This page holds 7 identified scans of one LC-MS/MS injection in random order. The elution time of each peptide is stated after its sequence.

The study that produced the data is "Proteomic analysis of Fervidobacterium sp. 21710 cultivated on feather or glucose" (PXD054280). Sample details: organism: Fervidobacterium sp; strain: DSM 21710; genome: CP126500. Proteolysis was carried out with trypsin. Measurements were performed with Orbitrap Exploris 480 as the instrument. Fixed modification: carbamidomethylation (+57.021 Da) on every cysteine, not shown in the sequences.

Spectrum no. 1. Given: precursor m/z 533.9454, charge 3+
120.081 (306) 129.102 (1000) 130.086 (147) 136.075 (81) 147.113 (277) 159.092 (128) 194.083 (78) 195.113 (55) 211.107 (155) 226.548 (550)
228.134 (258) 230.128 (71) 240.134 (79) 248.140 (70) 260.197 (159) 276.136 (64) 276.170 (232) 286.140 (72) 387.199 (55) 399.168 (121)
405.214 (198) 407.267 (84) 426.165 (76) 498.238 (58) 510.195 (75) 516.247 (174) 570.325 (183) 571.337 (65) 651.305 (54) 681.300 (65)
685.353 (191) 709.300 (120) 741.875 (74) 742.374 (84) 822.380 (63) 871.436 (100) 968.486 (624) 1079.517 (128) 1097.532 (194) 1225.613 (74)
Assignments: y1 +K at 147.113 | y2 +I at 260.197 | y3 +F at 407.267 | y4 +Y at 570.325 | y5 +D at 685.353 | y6 +W at 871.436 | y7 +P at 968.486 | y8 +E at 1097.532 | y9 +K at 1225.613 | b2 +VQ at 228.134 | y1-H2O at 129.102 | y1-NH3 at 130.086 | y8-H2O at 1079.517 | y11-H2O^2+ at 741.875 | y11-NH3^2+ at 742.374 | b2-NH3 at 211.107 | int. QF-CO at 248.140 | int. QF at 276.136 | int. FK at 276.170 | int. FKE-H2O at 387.199 | int. PWD at 399.168 | int. FKE at 405.214 | int. DYF at 426.165 | int. PWDYF at 709.300 | int. PWDYFI at 822.380 | imm(F) at 120.081 | imm(Y) at 136.075 | imm(W) at 159.092
Matches:
- VQFKEPWDYFIK, probability 99%
Elution time: 83.0 minutes

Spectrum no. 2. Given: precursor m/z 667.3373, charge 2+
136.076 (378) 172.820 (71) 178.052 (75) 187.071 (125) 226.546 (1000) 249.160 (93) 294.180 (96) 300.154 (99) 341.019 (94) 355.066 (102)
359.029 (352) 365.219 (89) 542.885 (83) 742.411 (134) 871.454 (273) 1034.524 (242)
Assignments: y2 +FK at 294.180 | y3 +A at 365.219 | y6 +TYL at 742.411 | y7 +E at 871.454 | y8 +Y at 1034.524 | b2 +AD at 187.071 | b3 +L at 300.154 | imm(Y) at 136.076
Matches:
- ADLYETYLAFK, probability 99%
Elution time: 82.1 minutes

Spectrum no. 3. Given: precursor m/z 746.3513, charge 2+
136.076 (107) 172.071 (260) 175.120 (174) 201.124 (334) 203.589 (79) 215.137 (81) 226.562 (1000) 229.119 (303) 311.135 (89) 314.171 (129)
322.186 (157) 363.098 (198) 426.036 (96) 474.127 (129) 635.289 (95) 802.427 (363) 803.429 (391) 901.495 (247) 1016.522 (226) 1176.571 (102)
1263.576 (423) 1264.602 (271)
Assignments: y1 +R at 175.120 | y2 +F at 322.186 | y6 at 802.427 | y7 +V at 901.495 | y8 +D at 1016.522 | y10 +SC at 1263.576 | b2 +VE at 229.119 | a2 at 201.124 | int. SCD at 363.098 | imm(Y) at 136.076
Matches:
- VESCDVGYFLFR, probability 99%
Elution time: 85.1 minutes

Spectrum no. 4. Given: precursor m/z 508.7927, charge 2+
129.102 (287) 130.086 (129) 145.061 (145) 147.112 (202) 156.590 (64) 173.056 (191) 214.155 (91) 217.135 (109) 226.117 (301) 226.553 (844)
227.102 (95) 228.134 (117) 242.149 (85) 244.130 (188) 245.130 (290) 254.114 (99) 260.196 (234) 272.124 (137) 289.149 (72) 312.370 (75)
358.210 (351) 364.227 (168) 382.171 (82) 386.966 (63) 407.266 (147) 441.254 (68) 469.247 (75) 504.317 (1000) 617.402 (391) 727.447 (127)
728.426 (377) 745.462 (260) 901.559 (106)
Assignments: y1 +K at 147.112 | y2 +L at 260.196 | y3 +F at 407.266 | y4 +P at 504.317 | y5 +L at 617.402 | y6 +Q at 745.462 | y8 +GV at 901.559 | b2 +DG at 173.056 | b3 +V at 272.124 | y1-H2O at 129.102 | y1-NH3 at 130.086 | b3-H2O at 254.114 | b4-H2O at 382.171 | a2 at 145.061 | a3 at 244.130 | int. QL-CO at 214.155 | int. PF-CO at 217.135 | int. VQ at 228.134 | int. QL at 242.149 | int. PF at 245.130 | int. LPF at 358.210
Matches:
- DGVQLPFLK, probability 99%
Elution time: 89.7 minutes

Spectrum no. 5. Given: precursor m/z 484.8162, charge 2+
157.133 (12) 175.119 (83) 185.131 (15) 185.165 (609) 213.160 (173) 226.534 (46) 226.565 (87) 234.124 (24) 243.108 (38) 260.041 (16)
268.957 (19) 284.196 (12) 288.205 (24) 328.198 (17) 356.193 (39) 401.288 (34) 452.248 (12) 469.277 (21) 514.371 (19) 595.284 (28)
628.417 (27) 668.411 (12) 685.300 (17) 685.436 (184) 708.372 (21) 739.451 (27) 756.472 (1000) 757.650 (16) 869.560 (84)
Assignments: y1 +R at 175.119 | y2 +L at 288.205 | y3 +I at 401.288 | y4 +I at 514.371 | y5 +N at 628.417 | y6 +G at 685.436 | y7 +A at 756.472 | y8 +I at 869.560 | b2 +VI at 213.160 | b3 +A at 284.196 | y6-NH3 at 668.411 | y7-NH3 at 739.451 | a2 at 185.165 | int. AGN at 243.108 | int. IAGN at 356.193
Matches:
- VIAGNIILR, probability 99%
Elution time: 55.0 minutes

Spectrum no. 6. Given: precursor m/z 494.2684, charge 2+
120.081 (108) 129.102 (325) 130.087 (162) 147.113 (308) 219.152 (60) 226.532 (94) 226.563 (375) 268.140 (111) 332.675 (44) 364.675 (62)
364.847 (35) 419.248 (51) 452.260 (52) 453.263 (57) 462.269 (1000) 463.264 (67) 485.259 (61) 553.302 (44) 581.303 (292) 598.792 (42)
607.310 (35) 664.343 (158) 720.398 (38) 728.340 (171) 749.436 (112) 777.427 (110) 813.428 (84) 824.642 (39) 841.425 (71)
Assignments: y1 +K at 147.113 | y5 at 607.310 | y6 +I at 720.398 | b2 +[-17.0265]-QR at 268.140 | b4 +IA at 452.260 | b5 +E at 581.303 | b6 +M[+15.9949] at 728.340 | b6^2+ at 364.675 | b7 +I at 841.425 | y1-H2O at 129.102 | y1-NH3 at 130.087 | b6-CH4SO at 664.343 | b7-CH4SO at 777.427 | a7 at 813.428 | precursor-CH4SO^2+ at 462.269 | precursor-H2O^2+ at 485.259
Matches:
- [-17.0265]-QRIAEM[+15.9949]IK, probability 99%
Elution time: 47.1 minutes

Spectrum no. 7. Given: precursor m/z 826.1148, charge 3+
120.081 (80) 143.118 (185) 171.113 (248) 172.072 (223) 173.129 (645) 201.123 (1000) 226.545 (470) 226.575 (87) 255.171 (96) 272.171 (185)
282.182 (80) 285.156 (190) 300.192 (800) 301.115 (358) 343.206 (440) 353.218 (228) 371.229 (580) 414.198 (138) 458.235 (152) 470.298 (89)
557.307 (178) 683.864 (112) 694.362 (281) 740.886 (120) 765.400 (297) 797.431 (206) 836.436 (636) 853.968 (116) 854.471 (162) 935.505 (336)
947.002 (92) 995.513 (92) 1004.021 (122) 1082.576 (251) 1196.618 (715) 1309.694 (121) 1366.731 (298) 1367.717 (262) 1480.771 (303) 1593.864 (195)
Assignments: y2 +PR at 272.171 | y3 +A at 343.206 | y4 +D at 458.235 | y5 +V at 557.307 | y6 +H at 694.362 | y7 +A at 765.400 | y8 +A at 836.436 | y9 +V at 935.505 | y10 +F at 1082.576 | y11 +N at 1196.618 | y12 +I at 1309.694 | y13 +G at 1366.731 | y13^2+ at 683.864 | y14 +N at 1480.771 | y14^2+ at 740.886 | y15 +L at 1593.864 | y15^2+ at 797.431 | y16^2+ +I at 853.968 | y18^2+ +GE at 947.002 | y19^2+ +N at 1004.021 | b2 +SL at 201.123 | b3 +V at 300.192 | b4 +A at 371.229 | b5 +V at 470.298 | y19-NH3^2+ at 995.513 | b3-H2O at 282.182 | b4-H2O at 353.218 | a2 at 173.129 | int. VA-CO at 143.118 | int. VA at 171.113 | int. NG at 172.072 | int. AVN at 285.156 | int. NGE at 301.115 | int. NGEI at 414.198 | imm(F) at 120.081 | y16^2+ isotope at 854.471
Matches:
- SLVAVNGEILNGINFVAAHVDAPR, probability 99%
Elution time: 98.7 minutes